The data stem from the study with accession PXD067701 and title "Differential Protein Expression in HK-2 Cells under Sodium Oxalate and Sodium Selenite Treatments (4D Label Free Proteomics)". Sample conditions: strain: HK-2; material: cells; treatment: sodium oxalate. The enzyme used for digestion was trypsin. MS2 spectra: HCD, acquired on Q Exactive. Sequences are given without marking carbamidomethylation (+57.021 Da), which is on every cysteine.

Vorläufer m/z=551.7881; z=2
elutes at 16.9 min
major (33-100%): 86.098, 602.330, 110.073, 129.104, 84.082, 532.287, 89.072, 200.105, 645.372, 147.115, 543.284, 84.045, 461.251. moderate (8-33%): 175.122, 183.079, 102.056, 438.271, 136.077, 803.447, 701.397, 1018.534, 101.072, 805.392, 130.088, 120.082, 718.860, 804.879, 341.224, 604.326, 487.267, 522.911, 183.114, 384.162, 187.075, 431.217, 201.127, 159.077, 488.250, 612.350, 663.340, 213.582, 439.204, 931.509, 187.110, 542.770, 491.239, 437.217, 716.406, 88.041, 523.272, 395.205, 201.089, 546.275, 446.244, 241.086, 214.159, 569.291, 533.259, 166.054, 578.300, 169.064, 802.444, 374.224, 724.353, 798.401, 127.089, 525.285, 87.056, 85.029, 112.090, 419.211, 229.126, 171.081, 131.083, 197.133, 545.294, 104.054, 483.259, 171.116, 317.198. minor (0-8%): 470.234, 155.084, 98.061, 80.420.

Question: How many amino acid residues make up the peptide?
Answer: 11 residues.

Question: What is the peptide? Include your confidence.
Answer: EGNTVGVEAAR
Match confidence: 0.99

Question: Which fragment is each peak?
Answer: y(1) +R = 175.122 | y(3) +AA = 317.198 | y(4) +E = 446.244 | y(5) +V = 545.294 | y(6) +G = 602.330 | y(7) +V = 701.397 | y(8) +T = 802.444 | y(10)^2 +GN = 487.267 | b(2) +EG = 187.075 | y(2)-NH3 = 229.126 | b(2)-H2O = 169.064 | b(4)-H2O = 384.162 | a(1) = 102.056 | a(2) = 159.077 | parent-H2O^2 = 542.770 | E-H2O immonium = 84.045 | N immonium = 87.056

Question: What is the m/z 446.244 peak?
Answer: The ion y(4) gives the peak at m/z 446.244; it corresponds to the last 4 residues (EAAR), charge 1+.

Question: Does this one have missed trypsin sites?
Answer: None.

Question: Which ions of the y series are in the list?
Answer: y1, y3, y4, y5, y6, y7, y8 and y10.